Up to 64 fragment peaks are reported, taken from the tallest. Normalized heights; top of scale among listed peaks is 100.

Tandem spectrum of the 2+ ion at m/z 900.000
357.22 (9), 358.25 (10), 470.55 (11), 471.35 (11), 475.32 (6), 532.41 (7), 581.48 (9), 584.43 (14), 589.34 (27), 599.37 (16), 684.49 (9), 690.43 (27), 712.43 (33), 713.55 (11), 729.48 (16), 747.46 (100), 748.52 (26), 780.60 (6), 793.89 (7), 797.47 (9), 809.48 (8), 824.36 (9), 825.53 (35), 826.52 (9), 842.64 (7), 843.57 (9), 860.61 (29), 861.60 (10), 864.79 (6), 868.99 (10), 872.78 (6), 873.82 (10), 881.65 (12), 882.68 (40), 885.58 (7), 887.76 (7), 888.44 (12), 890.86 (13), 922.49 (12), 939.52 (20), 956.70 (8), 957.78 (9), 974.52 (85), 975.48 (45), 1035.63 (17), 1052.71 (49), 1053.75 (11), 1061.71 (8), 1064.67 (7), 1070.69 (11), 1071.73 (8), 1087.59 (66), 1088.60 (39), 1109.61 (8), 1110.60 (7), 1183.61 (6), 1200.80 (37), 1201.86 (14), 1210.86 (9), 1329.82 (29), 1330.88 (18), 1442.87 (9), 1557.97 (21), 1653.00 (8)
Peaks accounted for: 357.22 b3, 475.32 y4, 532.41 y5, 581.48 b5-H2O, 589.34 y6, 599.37 b5, 684.49 a6, 690.43 y7, 712.43 b6, 713.55 b6 isotope, 729.48 y8-H2O, 747.46 y8, 748.52 y8 isotope, 797.47 a7, 825.53 b7, 826.52 b7 isotope, 842.64 y9-H2O, 843.57 y16 2+ or y9-NH3, 860.61 y9, 861.60 y9 isotope, 890.86 precursor-H2O 2+, 922.49 b8-NH3, 939.52 b8, 974.52 y10, 975.48 y10 isotope, 1035.63 b9-NH3, 1052.71 b9, 1053.75 b9 isotope, 1070.69 y11-NH3, 1071.73 y11-NH3 isotope, 1087.59 y11, 1088.60 y11 isotope, 1109.61 b10, 1183.61 y12-NH3, 1200.80 y12, 1201.86 y12 isotope, 1210.86 b11, 1329.82 y13, 1330.88 y13 isotope, 1442.87 y14, 1557.97 y15, 1653.00 b16
Possible peptides: {"IQDIEIINLGTGGNTLK": "99%"}
Modifications: none | Formula: C78H135N21O27 | Theoretical neutral mass: 1797.9836 Da | Share of listed intensity explained: 81% | Bonds covered: 13 of 16 | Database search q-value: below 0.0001 | Residues whose order the peaks leave open: I1-Q2, N14-L16

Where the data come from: Species in the dataset: Bathymodiolus thermophilus and Bathymodiolus azoricus. Sample details: material: gill tissue. The enzyme used for digestion was trypsin. Fragment m/z values are accurate only to about 0.5.